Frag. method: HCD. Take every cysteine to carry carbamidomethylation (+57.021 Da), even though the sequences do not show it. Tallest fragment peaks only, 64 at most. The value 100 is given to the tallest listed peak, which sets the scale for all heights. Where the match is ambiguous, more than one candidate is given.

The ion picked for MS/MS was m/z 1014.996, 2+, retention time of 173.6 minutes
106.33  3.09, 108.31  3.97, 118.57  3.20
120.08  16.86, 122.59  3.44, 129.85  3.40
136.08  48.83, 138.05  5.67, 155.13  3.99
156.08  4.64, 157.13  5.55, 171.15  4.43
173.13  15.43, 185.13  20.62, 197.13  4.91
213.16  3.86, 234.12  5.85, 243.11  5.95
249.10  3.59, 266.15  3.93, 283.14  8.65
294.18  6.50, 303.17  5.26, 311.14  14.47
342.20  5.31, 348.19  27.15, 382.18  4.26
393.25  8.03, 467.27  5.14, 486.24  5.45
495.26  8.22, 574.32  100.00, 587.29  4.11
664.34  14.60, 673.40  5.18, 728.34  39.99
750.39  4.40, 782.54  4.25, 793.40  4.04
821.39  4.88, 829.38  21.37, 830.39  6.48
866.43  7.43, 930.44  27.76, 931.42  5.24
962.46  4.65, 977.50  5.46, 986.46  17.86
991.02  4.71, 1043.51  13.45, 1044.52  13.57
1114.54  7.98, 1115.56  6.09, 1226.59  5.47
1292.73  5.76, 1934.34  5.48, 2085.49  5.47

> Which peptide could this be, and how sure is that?
ALYFYEQAITTPAM[+15.9949]AVSH
Estimated probability: 99%

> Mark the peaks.
120.08: imm. F, 136.08: imm. Y, 156.08: y1+, 157.13: a2+, 185.13: b2+, 243.11: y2+, 283.14: YF-CO internal, 311.14: YF internal, 348.19: b3+, 486.24: PAM[+15.9949]AV internal, 495.26: b4+, 587.29: LYFY internal, 664.34: y7-CH4SO+, 728.34: y7+, 829.38: y8+, 930.44: y9+, 986.46: b8+, 1043.51: y10+, 1044.52: y10+ isotope, 1114.54: y11+